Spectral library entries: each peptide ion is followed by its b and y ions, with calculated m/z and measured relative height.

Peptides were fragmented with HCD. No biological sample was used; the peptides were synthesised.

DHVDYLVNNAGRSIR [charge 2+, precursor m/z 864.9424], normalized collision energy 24
• 175.119 <7> <y1>
• 253.093 <3> <b2>
• 352.162 <2> <b3>
• 375.235 <2> <y3>
• 467.188 <5> <b4>
• 630.252 <2> <b5>
• 631.852 <49> <y11++>
• 689.365 <2> <y12++>
• 738.900 <2> <y13++>
• 743.336 <1> <b6>
• 807.429 <100> <y14++>
• 1262.696 <2> <y11>
• 1554.766 <2> <b14>

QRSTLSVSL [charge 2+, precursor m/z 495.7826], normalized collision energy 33
• 132.102 <52> <y1>
• 219.134 <100> <y2>
• 285.167 <2> <b2>
• 318.202 <1> <y3>
• 337.185 <3> <b6++>
• 405.234 <1> <y4>
• 430.235 <3> <b8++>
• 473.247 <5> <b4>
• 586.331 <15> <b5>
• 673.363 <50> <b6>
• 772.431 <46> <b7>
• 859.463 <13> <b8>

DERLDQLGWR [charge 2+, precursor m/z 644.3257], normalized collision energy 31
• 175.119 <7> <y1>
• 245.077 <2> <b2>
• 401.178 <5> <b3>
• 418.220 <5> <y3>
• 514.262 <6> <b4>
• 522.291 <12> <y8++>
• 531.304 <3> <y4>
• 586.812 <100> <y9++>
• 629.289 <14> <b5>
• 659.362 <20> <y5>
• 757.348 <5> <b6>
• 774.389 <5> <y6>
• 870.432 <3> <b7>
• 887.473 <5> <y7>
• 927.453 <5> <b8>
• 1113.532 <3> <b9>

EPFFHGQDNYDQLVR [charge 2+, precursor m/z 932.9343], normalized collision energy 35
• 175.119 <43> <y1>
• 227.103 <7> <b2>
• 274.187 <10> <y2>
• 374.171 <6> <b3>
• 387.271 <10> <y3>
• 515.330 <86> <y4>
• 521.239 <3> <b4>
• 630.357 <9> <y5>
• 658.298 <4> <b5>
• 672.818 <31> <y11++>
• 715.320 <3> <b6>
• 746.352 <5> <y12++>
• 793.420 <9> <y6>
• 819.887 <2> <y13++>
• 868.413 <4> <y14++>
• 907.463 <43> <y7>
• 1022.490 <19> <y8>
• 1072.448 <2> <b9>
• 1150.549 <14> <y9>
• 1207.570 <100> <y10>
• 1344.629 <33> <y11>
• 1350.539 <2> <b11>
• 1491.698 <9> <y12>
• 1638.766 <4> <y13>

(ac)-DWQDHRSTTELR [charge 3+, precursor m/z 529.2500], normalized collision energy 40
• 175.119 <84> <y1>
• 288.203 <69> <y2>
• 417.246 <6> <y3>
• 431.741 <10> <y7++>
• 500.270 <100> <y8++>
• 518.293 <10> <y4>
• 557.784 <10> <y9++>
• 619.341 <10> <y5>
• 621.813 <19> <y10++>
• 706.373 <26> <y6>
• 714.853 <9> <y11++>